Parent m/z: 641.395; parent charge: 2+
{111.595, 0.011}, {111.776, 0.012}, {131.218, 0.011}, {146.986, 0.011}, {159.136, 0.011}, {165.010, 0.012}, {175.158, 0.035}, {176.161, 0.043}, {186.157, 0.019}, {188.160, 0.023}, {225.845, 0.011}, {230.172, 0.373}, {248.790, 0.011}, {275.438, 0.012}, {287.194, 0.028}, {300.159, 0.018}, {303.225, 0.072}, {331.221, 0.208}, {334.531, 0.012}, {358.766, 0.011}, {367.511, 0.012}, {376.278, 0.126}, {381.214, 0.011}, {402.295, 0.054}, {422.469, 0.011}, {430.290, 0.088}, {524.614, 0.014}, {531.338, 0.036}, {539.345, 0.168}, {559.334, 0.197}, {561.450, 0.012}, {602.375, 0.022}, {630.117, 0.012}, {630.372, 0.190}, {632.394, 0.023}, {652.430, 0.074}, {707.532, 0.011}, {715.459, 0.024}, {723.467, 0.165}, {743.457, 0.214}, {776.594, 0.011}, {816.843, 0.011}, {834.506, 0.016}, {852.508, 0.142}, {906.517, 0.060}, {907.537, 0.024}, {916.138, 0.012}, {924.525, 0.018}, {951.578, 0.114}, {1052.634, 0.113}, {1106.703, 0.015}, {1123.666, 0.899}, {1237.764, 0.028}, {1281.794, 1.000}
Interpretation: (tmt)-TVEALYK(tmt)
Certainty: 0.99
Modifications: a TMT 6/10/11-plex tag on the N-terminus and a TMT 6/10/11-plex tag on K7; Molecular formula: C54[13C]8H102N10[15N]2O16; Calculated monoisotopic mass: 1280.7746 Da; Share of listed intensity explained: 70%; Backbone bonds with an ion: 6 of 6; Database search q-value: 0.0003; Protein match: Solute carrier family 25 member 3 (Slc25a3, Q8VEM8); Protein positions: 236-242; Organism: Mus musculus; Precursor neutral mass: 1280.775 Da
Peak assignments: 376.278 y(1) +K(tmt) | 539.345 y(2) +Y | 652.430 y(3) +L | 723.467 y(4) +A | 852.508 y(5) +E | 951.578 y(6) +V | 331.221 b(1) +(tmt)-T | 430.290 b(2) +V | 559.334 b(3) +E | 630.372 b(4) +A | 743.457 b(5) +L | 906.517 b(6) +Y | 834.506 y(5)-H2O | 303.225 a(1) | 402.295 a(2) | 531.338 a(3) | 602.375 a(4) | 715.459 a(5) | 632.394 parent-H2O^2+ | 1281.794 parent | 300.159 internal VEA | 230.172 whole tag

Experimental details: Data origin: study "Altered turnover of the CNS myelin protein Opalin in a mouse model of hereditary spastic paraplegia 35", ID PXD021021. Organism(s): Mus musculus. The sample: material: brain myelin; mixed conditions: wild type and FA2H knockout at 6, 13 and 17 months. The proteins were cleaved with trypsin. The mass spectrometer was LTQ Orbitrap Velos. Peaks come from MaxQuant's processed lists, in which most multiply charged fragments are given as 1+.